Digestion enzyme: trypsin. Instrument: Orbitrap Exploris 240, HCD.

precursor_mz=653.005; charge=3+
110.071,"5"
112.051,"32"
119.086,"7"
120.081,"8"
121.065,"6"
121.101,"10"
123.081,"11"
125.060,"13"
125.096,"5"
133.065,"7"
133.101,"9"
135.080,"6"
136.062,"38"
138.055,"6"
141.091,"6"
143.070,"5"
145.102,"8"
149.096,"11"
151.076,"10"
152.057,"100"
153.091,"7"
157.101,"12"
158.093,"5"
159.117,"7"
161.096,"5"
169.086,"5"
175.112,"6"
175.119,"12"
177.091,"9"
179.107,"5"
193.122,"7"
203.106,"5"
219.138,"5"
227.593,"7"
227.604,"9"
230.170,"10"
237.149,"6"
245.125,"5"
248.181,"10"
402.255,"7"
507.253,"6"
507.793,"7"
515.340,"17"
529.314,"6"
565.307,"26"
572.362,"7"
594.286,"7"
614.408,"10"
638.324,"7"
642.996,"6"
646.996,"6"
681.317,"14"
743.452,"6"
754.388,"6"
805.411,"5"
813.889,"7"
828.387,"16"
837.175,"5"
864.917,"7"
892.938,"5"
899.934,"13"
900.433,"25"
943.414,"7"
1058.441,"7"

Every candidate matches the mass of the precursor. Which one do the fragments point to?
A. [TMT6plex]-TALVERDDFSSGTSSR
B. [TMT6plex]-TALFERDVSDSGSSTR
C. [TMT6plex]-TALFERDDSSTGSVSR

Best fit: A
Matching the b and y ions to the spectrum gives 15 for A, 7 for B and 4 for C.

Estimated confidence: very strong, 99%
Annotation: 120.081 [Imm-F], 158.093 [y1-NH3], 175.119 [y1], 230.170 [whole tag], 245.125 [y2-NH3], 402.255 [b2], 507.253 [y5], 507.793 [b7^2], 515.340 [b3], 565.307 [b8^2], 594.286 [y6], 614.408 [b4], 646.996 [parent-H2O^3], 681.317 [y7], 743.452 [b5], 754.388 [b12^2], 813.889 [y15^2], 828.387 [y8], 943.414 [y9], 1058.441 [y10]